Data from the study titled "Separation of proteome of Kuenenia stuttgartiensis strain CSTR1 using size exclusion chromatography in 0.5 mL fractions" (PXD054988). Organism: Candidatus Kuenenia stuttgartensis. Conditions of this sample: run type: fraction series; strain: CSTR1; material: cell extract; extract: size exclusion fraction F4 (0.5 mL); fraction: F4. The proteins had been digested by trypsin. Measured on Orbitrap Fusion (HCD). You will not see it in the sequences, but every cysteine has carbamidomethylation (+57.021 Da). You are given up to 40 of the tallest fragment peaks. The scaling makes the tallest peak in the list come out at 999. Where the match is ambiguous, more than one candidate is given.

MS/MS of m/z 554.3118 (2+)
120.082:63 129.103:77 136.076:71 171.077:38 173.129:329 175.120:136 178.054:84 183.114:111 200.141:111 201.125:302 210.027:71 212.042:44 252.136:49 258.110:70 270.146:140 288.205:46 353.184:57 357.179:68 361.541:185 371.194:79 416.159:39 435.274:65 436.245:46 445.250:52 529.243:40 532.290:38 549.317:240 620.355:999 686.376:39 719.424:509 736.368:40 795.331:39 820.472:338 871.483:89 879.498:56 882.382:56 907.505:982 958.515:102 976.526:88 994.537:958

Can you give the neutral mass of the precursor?
Taking the proton mass 1.00728 off the m/z and then multiplying by 2 gives 1106.609 Da.

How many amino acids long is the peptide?
It has 10 residues.

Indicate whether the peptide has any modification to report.
No, none to report.

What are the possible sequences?
ISSTVANFIR (confidence 99%)

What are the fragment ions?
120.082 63 imm F
129.103 77 ?
136.076 71 ?
171.077 38 ?
173.129 329 a2
175.120 136 y1
178.054 84 ?
183.114 111 b2-H2O
200.141 111 ?
201.125 302 b2
210.027 71 ?
212.042 44 ?
252.136 49 ?
258.110 70 ?
270.146 140 b3-H2O
288.205 46 y2
353.184 57 ?
357.179 68 ?
361.541 185 ?
371.194 79 b4-H2O
416.159 39 ?
435.274 65 y3
436.245 46 ?
445.250 52 y8-H2O^2+
529.243 40 ?
532.290 38 y4-NH3
549.317 240 y4
620.355 999 y5
686.376 39 ?
719.424 509 y6
736.368 40 ?
795.331 39 ?
820.472 338 y7
871.483 89 ?
879.498 56 ?
882.382 56 ?
907.505 982 y8
958.515 102 ?
976.526 88 y9-H2O
994.537 958 y9

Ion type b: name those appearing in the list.
b2.

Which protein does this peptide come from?
Putative dolichyl-phosphate beta-D-mannosyltransferase (KsCSTR_15560, Q1Q1N1, Kuenenia stuttgartiensis), residues 131 to 140.

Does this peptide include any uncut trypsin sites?
No missed cleavages.